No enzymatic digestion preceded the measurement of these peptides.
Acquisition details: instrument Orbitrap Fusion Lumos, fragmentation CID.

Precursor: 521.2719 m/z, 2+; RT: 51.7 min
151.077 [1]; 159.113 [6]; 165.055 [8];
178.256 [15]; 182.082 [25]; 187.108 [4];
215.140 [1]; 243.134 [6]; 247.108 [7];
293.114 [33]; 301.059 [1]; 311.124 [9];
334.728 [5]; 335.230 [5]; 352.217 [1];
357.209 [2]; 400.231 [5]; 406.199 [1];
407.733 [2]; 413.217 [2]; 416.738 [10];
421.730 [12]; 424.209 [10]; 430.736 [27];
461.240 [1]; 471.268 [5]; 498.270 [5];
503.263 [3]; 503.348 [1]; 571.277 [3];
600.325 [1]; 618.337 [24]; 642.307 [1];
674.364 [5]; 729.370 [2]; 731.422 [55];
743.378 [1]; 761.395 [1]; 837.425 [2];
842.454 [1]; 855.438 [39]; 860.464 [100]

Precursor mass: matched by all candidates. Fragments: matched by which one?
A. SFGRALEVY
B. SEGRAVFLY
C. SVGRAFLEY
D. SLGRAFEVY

The answer is C. b and y ion matches: 4 for A, 3 for B, 12 for C and 4 for D.

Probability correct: 99%
Fragment matches: 182.082 = y1 +Y | 311.124 = y2 +E | 424.209 = y3 +L | 571.277 = y4 +F | 855.438 = y7 +GRA | 187.108 = b2 +SV | 400.231 = b4 +GR | 471.268 = b5 +A | 618.337 = b6 +F | 731.422 = b7 +L | 860.464 = b8 +E | 430.736 = b8++ | 293.114 = y2-H2O | 406.199 = y3-H2O | 837.425 = y7-H2O | 600.325 = b6-H2O | 357.209 = b7-H2O++ | 842.454 = b8-H2O | 421.730 = b8-H2O++ | 159.113 = a2 | 215.140 = internal LE-CO | 243.134 = internal LE | 461.240 = internal AFLE